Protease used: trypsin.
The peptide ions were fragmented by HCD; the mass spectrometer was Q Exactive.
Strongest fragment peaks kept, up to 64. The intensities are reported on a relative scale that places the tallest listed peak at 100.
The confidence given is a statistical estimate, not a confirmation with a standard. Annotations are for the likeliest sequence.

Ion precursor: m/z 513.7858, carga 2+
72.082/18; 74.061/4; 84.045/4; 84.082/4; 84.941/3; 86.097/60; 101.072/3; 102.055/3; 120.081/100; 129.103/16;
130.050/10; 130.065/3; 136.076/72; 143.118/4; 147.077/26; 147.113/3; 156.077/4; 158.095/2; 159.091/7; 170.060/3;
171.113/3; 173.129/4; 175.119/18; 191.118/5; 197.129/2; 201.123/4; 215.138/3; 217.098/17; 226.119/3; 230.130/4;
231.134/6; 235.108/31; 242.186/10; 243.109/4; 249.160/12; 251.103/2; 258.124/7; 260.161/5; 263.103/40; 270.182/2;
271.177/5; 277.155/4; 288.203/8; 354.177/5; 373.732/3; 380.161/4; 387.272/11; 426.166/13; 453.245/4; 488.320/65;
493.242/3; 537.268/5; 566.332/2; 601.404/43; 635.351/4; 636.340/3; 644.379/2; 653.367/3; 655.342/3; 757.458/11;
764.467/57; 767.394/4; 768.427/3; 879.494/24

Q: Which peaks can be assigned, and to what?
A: 72.082 is imm. V | 74.061 is imm. T | 86.097 is imm. L/I | 120.081 is imm. F | 136.076 is imm. Y | 158.095 is y1-NH3 | 173.129 is int. TV-CO | 175.119 is y1 | 197.129 is int. LT-H2O | 201.123 is int. TV | 215.138 is int. LT | 235.108 is a2 | 249.160 is int. YL-CO | 263.103 is b2 | 271.177 is y2-NH3 | 277.155 is int. YL | 288.203 is y2 | 373.732 is y6-H2O²⁺ | 387.272 is y3 | 426.166 is b3 | 488.320 is y4 | 601.404 is y5 | 764.467 is y6 | 879.494 is y7

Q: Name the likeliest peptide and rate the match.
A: FDYLTVLR
ID confidence: 0.99